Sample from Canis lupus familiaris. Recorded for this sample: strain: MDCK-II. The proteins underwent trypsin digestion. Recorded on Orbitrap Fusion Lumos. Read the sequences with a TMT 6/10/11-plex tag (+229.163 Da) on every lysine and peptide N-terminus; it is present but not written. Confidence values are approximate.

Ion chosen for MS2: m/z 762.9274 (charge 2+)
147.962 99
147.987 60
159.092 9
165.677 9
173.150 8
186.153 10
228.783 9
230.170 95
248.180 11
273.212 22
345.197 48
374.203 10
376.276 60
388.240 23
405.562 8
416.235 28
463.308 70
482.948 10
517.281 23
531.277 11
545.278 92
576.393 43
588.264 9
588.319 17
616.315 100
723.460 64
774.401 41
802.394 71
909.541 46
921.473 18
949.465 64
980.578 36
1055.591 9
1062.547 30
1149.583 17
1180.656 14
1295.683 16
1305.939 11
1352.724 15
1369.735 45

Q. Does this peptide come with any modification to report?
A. Negative.

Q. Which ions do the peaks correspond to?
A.
  376.276 y_1 +K
  463.308 y_2 +S
  576.393 y_3 +L
  723.460 y_4 +F
  909.541 y_5 +W
  980.578 y_6 +A
  1180.656 y_8 +AE
  345.197 b_1 +D
  416.235 b_2 +A
  545.278 b_3 +E
  616.315 b_4 +A
  802.394 b_5 +W
  949.465 b_6 +F
  1062.547 b_7 +L
  1149.583 b_8 +S
  388.240 a_2
  517.281 a_3
  588.319 a_4
  774.401 a_5
  921.473 a_6
  159.092 W immonium
  230.170 whole tag

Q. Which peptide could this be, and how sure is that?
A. DAEAWFLSK
Reliability: almost certain, 99%

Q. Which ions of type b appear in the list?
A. b1, b2, b3, b4, b5, b6, b7 and b8.

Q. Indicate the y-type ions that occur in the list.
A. y1, y2, y3, y4, y5, y6 and y8.

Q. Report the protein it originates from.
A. Keratin, type I cytoskeletal 14 (A0A8C0P2J0), residues 268 to 276 (other genes whose proteins hold it: 1).